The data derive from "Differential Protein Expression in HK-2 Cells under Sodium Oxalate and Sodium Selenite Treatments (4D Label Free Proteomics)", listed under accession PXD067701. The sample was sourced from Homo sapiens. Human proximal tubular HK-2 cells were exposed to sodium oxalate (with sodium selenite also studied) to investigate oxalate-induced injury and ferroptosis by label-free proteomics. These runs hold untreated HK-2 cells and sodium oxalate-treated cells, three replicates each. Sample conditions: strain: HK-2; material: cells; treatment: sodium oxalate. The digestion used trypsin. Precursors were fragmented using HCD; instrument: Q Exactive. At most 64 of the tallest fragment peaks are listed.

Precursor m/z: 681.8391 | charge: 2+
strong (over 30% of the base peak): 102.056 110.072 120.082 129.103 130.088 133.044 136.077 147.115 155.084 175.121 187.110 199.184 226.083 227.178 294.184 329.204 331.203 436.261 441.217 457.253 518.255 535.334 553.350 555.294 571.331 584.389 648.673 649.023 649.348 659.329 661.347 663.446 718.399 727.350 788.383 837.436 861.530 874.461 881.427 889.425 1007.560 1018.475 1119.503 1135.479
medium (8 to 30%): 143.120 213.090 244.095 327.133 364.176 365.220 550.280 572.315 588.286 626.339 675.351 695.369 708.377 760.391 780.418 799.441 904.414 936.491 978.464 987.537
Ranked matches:
1. GGTC(cam)LNVGC(cam)IPSK (confidence 90%)
PTMs: carbamidomethylation on C4 and carbamidomethylation on C9 | Molecular formula: C55H95N17O19S2 | Calculated mass: 1361.6432 Da | Precursor error: +15.0 ppm | Explained intensity: 19% | Cleavages seen: 6 of 12 | Organism: Homo sapiens | Cleavage: one end was not made by the enzyme | Residues whose order the peaks leave open: G1-C4, G8-I10, P11-S12
Assigned peaks: 147.115 y1 | 331.203 y3 | 661.347 y6 | 760.391 y7 | 874.461 y8 | 987.537 y9 | 129.103 y1-18 | 130.088 y1-17 | 133.044 imm(C(cam))